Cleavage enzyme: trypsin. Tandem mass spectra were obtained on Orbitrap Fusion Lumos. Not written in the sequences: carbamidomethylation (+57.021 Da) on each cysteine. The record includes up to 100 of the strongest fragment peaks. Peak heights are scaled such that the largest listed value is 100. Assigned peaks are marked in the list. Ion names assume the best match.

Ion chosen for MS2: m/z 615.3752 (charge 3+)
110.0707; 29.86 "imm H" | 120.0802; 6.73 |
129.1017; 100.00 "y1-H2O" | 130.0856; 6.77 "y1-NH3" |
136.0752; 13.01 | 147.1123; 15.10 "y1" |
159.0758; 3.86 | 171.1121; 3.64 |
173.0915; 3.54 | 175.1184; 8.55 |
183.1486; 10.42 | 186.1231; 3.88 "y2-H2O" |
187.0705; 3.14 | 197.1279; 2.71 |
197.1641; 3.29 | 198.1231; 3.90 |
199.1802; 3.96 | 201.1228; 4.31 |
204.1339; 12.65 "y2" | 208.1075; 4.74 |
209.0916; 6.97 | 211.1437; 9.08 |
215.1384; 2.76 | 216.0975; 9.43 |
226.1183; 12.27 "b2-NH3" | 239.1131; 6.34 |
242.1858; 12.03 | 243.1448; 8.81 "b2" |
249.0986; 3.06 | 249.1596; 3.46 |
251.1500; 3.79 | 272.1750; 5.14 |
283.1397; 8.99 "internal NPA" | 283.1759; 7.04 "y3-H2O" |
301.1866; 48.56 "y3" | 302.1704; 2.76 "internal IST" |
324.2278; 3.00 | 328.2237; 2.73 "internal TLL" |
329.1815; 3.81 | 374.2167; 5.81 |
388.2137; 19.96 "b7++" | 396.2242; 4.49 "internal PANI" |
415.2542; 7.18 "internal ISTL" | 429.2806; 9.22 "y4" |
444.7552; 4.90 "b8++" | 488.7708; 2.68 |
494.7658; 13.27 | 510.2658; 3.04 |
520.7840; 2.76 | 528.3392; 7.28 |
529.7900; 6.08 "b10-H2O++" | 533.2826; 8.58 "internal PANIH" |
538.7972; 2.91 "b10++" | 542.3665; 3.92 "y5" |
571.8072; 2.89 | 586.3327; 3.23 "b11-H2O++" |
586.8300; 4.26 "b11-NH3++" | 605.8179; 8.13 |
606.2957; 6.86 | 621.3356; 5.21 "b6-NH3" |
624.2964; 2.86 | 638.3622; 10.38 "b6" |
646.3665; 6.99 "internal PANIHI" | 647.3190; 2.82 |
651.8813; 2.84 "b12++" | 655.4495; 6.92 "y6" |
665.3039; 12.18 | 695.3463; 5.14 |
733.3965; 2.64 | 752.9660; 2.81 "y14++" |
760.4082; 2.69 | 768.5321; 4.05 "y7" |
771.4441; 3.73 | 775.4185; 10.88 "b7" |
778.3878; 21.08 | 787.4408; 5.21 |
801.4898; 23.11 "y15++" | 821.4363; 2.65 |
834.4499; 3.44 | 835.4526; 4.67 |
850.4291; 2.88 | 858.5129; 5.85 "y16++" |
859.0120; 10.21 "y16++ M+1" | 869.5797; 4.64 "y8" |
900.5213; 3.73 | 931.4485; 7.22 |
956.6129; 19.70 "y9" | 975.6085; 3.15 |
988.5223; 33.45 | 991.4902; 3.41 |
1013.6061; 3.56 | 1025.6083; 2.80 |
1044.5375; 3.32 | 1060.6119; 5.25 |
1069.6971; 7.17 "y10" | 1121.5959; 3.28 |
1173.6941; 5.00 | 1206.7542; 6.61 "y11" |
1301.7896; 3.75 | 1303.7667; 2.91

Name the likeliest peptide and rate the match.
KNPANIHISTLLLKPGK
Assignment confidence: 0.99